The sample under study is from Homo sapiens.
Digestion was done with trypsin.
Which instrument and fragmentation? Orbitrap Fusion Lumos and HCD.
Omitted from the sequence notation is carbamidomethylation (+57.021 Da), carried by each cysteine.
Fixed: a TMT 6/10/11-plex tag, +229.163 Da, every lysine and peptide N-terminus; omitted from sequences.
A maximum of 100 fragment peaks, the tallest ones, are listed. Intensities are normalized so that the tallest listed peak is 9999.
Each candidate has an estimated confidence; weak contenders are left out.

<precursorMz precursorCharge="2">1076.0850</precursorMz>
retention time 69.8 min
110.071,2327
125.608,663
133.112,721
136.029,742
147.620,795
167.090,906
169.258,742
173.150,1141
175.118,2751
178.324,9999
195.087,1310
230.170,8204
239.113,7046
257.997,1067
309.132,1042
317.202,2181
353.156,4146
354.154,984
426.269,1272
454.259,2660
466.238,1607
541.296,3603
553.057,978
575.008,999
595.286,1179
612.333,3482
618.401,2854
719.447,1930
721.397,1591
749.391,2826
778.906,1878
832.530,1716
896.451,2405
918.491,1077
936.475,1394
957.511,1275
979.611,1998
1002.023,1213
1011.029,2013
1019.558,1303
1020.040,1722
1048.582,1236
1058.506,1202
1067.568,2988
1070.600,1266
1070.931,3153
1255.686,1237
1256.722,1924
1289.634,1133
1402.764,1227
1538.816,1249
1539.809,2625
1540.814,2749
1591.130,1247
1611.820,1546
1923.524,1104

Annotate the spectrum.
mz,ion
618.401,y3 +KEL
719.447,y4 +T
832.530,y5 +L
979.611,y6 +F
1402.764,y9 +FFE
317.202,b1 +S
454.259,b2 +H
541.296,b3 +S
612.333,b4 +A
749.391,b5 +H
896.451,b6 +F
1002.023,b13-NH3^2
426.269,a2
721.397,a5
1067.568,precursor-NH3^2
110.071,immonium H
230.170,tag ion

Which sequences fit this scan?
1. SHSAHFFEFLTKEL (almost certain, 99%)

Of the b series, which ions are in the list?
b1, b2, b3, b4, b5 and b6.

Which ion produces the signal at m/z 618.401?
The peak at m/z 618.401 is y3: the last 3 residues (KEL), charge 1+.

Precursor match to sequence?
Theoretical m/z 1076.0856; mass error -0.5 ppm.